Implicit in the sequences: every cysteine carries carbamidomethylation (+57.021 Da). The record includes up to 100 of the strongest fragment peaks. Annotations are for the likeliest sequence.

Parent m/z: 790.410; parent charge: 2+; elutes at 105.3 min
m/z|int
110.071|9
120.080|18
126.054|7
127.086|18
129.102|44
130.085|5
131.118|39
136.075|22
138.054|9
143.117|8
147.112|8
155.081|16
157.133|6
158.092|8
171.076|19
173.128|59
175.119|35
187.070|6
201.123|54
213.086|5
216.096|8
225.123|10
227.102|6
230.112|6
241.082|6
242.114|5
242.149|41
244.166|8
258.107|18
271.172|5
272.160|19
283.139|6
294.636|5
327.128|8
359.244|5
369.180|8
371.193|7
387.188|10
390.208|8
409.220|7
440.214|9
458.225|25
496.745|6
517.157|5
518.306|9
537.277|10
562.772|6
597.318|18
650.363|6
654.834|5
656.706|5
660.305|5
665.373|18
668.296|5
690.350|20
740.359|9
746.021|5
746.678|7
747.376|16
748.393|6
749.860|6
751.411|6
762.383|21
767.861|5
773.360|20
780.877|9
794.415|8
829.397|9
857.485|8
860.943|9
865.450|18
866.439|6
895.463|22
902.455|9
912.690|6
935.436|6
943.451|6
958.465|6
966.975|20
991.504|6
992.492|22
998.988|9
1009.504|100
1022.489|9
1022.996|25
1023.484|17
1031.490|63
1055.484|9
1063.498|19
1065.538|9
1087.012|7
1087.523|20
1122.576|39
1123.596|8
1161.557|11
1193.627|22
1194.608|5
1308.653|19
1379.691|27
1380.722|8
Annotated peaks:
- y1, 175.12
- y3, 390.21
- y4, 518.31
- y5, 665.37
- y6, 794.42
- y7, 895.46
- y8, 1009.50
- y10, 1193.63
- y10^2, 597.32
- y11, 1308.65
- y11^2, 654.83
- y12, 1379.69
- y12^2, 690.35
- b2, 201.12
- b3, 272.16
- b4, 387.19
- b5, 458.23
- y1-NH3, 158.09
- y8-H2O, 991.50
- y8-NH3^2, 496.75
- b4-H2O, 369.18
- b5-H2O, 440.21
- a2, 173.13
- a3, 244.17
- internal AD, 187.07
- internal NT, 216.10
- internal ADA, 258.11
- internal LADA, 371.19
- F immonium, 120.08
Peptide call: SLADAINTEFKNTR
Probability correct: 0.99
Elemental formula: C67H110N20O24
Calculated mass: 1578.8002 Da
Bond coverage: 11 of 13
Protein: Vimentin (VIM, P08670)
Neutral mass: 1578.805 Da

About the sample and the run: Taxon: Homo sapiens. Conditions of this sample: material: saphenous vein tissue; clinical group: normal saphenous vein; extract: 4 M guanidine hydrochloride extract. The experiment used HCD for fragmentation.